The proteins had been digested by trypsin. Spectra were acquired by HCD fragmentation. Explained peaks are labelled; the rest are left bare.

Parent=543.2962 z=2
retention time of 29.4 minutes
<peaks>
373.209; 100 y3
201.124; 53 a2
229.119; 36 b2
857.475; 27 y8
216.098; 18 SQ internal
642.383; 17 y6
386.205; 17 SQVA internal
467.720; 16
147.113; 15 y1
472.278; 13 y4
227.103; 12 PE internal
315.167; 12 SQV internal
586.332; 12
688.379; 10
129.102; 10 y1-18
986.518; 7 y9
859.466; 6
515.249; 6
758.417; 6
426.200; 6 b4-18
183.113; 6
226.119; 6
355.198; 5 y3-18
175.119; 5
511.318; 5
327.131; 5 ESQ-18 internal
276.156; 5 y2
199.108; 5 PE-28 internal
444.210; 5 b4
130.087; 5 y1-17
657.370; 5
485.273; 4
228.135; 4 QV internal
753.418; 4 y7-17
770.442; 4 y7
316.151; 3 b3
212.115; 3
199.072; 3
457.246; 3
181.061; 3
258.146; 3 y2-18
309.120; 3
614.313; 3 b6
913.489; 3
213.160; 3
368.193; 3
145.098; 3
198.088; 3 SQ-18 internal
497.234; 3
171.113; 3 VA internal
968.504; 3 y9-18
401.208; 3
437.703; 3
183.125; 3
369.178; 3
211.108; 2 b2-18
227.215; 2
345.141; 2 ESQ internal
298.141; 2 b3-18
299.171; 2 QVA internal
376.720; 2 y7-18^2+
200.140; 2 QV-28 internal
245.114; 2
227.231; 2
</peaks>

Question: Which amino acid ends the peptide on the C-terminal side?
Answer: Lysine, K.

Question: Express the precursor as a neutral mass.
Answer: Computed: 1084.578 Da. Method: (m/z − 1.00728) × 2.

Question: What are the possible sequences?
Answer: VESQVAVPEK (0.98)